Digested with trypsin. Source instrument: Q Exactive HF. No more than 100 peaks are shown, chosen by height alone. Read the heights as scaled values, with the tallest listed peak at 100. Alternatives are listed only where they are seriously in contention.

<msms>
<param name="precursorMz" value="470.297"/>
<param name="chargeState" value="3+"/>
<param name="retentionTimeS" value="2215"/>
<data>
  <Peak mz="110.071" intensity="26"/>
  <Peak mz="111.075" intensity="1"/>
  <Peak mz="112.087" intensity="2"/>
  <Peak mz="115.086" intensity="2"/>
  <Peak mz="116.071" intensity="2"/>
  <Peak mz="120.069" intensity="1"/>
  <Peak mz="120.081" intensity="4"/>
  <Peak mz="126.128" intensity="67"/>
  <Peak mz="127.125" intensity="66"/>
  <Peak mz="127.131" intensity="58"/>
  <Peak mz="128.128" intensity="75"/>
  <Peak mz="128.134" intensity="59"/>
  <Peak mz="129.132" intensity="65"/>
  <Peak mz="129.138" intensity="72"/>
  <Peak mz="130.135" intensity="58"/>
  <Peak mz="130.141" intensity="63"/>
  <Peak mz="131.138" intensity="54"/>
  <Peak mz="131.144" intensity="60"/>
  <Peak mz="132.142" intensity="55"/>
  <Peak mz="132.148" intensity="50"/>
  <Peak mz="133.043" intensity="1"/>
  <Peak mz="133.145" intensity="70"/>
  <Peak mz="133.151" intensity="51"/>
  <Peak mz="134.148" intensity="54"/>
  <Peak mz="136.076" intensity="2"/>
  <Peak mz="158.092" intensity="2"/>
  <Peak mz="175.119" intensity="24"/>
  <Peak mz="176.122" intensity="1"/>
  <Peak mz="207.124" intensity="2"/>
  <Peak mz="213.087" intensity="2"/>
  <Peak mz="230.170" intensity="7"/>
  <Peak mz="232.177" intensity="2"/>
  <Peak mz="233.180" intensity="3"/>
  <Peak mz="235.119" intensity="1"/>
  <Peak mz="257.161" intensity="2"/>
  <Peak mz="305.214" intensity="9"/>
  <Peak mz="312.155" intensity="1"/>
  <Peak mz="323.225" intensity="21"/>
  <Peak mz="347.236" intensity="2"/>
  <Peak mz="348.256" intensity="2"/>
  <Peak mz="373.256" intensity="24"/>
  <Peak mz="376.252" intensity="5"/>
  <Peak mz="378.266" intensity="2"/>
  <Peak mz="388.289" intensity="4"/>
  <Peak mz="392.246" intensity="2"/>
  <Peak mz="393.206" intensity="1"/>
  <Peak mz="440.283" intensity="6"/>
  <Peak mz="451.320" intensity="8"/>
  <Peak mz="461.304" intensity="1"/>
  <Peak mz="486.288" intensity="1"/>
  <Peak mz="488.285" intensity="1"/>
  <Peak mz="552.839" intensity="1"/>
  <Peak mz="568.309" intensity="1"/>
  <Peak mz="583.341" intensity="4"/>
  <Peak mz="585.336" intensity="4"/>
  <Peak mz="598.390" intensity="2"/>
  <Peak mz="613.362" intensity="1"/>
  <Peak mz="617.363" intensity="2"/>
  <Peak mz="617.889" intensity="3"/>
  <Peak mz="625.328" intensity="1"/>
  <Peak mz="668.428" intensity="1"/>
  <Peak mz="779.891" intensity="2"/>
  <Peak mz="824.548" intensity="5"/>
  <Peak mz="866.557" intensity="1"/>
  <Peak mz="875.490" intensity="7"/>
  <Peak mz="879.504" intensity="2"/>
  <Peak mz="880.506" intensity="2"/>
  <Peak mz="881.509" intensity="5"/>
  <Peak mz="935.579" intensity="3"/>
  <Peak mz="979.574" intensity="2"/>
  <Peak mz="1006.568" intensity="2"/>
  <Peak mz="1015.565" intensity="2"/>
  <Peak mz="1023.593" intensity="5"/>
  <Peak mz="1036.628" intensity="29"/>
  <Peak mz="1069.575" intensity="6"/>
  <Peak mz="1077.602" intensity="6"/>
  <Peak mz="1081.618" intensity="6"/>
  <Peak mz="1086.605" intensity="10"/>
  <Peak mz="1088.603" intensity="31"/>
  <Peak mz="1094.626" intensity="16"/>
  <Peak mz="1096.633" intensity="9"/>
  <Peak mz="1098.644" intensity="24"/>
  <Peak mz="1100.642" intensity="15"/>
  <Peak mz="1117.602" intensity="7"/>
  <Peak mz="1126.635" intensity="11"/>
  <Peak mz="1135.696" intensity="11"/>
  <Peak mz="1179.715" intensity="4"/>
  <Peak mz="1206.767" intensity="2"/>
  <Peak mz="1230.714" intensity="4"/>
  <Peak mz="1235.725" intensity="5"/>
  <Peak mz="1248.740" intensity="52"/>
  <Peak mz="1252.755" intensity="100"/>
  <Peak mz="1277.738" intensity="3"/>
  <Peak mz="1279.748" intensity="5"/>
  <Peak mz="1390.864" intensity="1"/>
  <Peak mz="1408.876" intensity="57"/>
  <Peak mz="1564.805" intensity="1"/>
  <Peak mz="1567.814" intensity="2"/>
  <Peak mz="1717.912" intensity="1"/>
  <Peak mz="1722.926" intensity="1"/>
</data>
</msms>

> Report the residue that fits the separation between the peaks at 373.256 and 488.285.
Observed 115.029, residue mass 115.027, matched to aspartate (D).

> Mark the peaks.
Imm-R-NH3 = 112.087, tag reporter = 126.128, tag reporter = 127.125, tag reporter = 127.131, tag reporter = 128.128, tag reporter = 128.134, tag reporter = 129.132, tag reporter = 129.138, tag reporter = 130.135, tag reporter = 130.141, tag reporter = 131.138, tag reporter = 131.144, tag reporter = 132.142, tag reporter = 132.148, tag reporter = 133.145, tag reporter = 133.151, tag reporter = 134.148, y1-NH3 = 158.092, y1 = 175.119, y1 isotope = 176.122, y2-NH3 = 257.161, intact tag = 305.214, y3 = 373.256, b1 = 392.246, b3 2+ = 461.304, y4 = 488.285, y5-NH3 = 568.309, y5 = 585.336, b6 2+ = 617.889, b2 = 824.548, b4 = 1036.628, b5 = 1135.696, prec = 1408.876

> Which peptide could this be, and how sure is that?
(tmtpro)-SK(tmtpro)PDVVR - 0.99

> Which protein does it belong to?
Protein broad-minded (rCG_21950, A6K4A5), residues 290 to 296 (not unique: other genes encoding it, 1).

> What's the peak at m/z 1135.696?
For m/z 1135.696, the assignment is b5: the first 5 residues (SKPDV), charge 1+.

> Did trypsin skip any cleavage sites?
None were missed.

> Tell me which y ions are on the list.
y1, y3, y4 and y5.